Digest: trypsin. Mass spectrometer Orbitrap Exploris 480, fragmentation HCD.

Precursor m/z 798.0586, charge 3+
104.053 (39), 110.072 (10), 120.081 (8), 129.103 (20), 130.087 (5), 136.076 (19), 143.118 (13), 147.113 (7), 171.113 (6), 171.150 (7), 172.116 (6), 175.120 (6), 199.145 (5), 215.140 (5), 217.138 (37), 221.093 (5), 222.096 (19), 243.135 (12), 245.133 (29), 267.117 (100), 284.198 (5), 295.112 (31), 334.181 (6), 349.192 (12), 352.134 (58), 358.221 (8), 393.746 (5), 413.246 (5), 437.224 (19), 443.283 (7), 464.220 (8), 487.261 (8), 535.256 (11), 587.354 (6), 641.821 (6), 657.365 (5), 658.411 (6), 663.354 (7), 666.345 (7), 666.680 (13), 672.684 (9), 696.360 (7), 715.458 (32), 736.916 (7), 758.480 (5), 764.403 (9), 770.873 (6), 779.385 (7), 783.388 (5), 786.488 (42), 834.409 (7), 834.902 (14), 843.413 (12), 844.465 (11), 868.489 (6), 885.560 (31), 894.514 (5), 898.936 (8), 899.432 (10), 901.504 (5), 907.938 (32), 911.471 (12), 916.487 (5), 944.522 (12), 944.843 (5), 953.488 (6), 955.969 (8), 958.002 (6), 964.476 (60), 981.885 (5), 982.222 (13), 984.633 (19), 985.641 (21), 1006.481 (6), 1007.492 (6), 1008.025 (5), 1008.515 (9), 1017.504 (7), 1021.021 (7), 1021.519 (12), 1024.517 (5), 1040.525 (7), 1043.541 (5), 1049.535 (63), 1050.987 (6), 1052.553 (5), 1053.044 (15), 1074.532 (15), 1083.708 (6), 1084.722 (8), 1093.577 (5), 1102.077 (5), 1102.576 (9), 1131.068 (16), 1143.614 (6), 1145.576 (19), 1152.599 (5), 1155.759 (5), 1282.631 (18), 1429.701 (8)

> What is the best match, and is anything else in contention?
MYGILEQQFHAYFTKADMAK, secure

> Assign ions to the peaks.
104.05 = imm(M), 110.07 = imm(H), 120.08 = imm(F), 129.10 = y1-H2O, 130.09 = y1-NH3, 136.08 = imm(Y), 143.12 = internal GI-CO, 147.11 = y1, 171.11 = internal GI, 215.14 = internal LE-CO, 221.09 = internal YG, 243.14 = internal LE, 267.12 = a2, 284.20 = internal GIL, 295.11 = b2, 334.18 = internal YGI, 349.19 = y3, 352.13 = b3, 464.22 = y4, 535.26 = y5, 641.82 = y11 2+, 663.35 = y6, 764.40 = y7, 770.87 = y13-NH3 2+, 779.39 = y13 2+, 834.41 = y14-H2O 2+, 834.90 = y14-NH3 2+, 843.41 = y14 2+, 898.94 = y15-H2O 2+, 899.43 = y15-NH3 2+, 907.94 = y15 2+, 911.47 = y8, 955.97 = b16-H2O 2+, 964.48 = y16 2+, 1021.02 = y17 2+, 1021.52 = y17 2+ isotope, 1040.53 = y18-H2O 2+, 1049.54 = y18 2+, 1074.53 = y9, 1131.07 = y19 2+, 1145.58 = y10, 1282.63 = y11, 1429.70 = y12
Probable second peptide in the scan: MLIEVAKTQEKEVGDGTTTAVVVAGELLRK/4 at m/z 797.20, with 245.13 = b2, 358.22 = b3, 487.26 = b4, 657.37 = b6, 786.49 = y7, 885.56 = y8, 1143.61 = b10